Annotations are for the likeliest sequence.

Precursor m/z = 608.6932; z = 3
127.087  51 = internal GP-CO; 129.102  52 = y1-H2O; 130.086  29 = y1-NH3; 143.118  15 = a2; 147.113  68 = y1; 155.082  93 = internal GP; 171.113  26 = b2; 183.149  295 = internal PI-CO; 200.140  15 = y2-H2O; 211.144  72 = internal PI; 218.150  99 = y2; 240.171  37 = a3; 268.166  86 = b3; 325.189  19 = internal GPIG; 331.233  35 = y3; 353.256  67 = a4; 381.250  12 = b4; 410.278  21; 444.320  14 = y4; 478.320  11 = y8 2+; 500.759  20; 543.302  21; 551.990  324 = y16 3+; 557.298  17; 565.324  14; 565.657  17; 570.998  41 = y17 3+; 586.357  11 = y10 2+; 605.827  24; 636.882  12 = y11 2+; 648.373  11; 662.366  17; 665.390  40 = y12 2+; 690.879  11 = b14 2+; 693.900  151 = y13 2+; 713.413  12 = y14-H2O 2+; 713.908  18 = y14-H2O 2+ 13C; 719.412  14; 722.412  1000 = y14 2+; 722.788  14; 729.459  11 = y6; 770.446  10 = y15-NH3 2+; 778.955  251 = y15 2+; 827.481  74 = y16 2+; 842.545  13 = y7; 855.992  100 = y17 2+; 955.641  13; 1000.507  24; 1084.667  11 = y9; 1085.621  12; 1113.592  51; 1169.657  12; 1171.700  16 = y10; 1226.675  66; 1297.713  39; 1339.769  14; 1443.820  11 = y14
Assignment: LGPIGGGTSEILREIIAK - 99%
Chemical formula: C81H142N22O25 | Calculated mass: 1823.0516 Da | Matched intensity: 88% | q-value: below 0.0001 | Protein match: Isovaleryl-CoA dehydrogenase (Celly_0535, F0RA41) | Residues: 359-376 | Residues the ladder does not order: R13-E14

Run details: The study covers Cellulophaga lytica and Pseudosulfitobacter pseudonitzschiae. Sample conditions: material: cells from agar colonies; medium: RMAR agar (1.2% agar). The enzyme used for digestion was trypsin. Instrument = Orbitrap Exploris 480; fragmentation = HCD.